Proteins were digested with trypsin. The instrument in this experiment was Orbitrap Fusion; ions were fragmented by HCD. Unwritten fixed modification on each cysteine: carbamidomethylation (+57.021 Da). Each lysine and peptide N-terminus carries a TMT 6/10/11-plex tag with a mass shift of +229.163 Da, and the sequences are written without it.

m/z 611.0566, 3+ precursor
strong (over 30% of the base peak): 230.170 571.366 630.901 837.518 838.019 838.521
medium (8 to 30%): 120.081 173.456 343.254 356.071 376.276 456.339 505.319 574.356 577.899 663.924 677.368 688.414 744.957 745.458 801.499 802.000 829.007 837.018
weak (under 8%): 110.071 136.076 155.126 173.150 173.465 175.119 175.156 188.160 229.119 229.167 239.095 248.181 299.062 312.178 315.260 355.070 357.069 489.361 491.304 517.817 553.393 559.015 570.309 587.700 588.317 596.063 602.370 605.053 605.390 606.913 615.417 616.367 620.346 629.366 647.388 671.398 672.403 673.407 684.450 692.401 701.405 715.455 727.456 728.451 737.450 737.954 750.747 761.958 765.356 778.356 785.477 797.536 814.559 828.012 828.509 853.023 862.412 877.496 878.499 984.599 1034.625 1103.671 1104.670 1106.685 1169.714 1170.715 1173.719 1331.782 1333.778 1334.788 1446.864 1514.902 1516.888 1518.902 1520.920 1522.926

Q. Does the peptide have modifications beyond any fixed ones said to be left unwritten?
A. None.

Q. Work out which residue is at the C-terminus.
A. K, lysine.

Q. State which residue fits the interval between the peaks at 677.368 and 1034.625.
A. With a residue mass of 357.258, lysine (K) with a TMT 6/10/11-plex tag matches the gap of 357.257.

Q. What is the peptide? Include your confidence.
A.
#1 LLDLLKGDEK, 0.99

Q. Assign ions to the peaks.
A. cleaved tag at 230.170, a1 at 315.260, b1 at 343.254, y1 at 376.276, b2 at 456.339, y2 at 505.319, y5²⁺ at 517.817, b3 at 571.366, y6²⁺ at 574.356, b6²⁺ at 577.899, p-H2O³⁺ at 605.053, p-H2O³⁺ M+1 at 605.390, y3 at 620.346, y7²⁺ at 630.901, b8²⁺ at 663.924, y4 at 677.368, b4 at 684.450, y8²⁺ at 688.414, b9²⁺ at 728.451, y9²⁺ at 744.957, y9²⁺ M+1 at 745.458, b5 at 797.536, y5 at 1034.625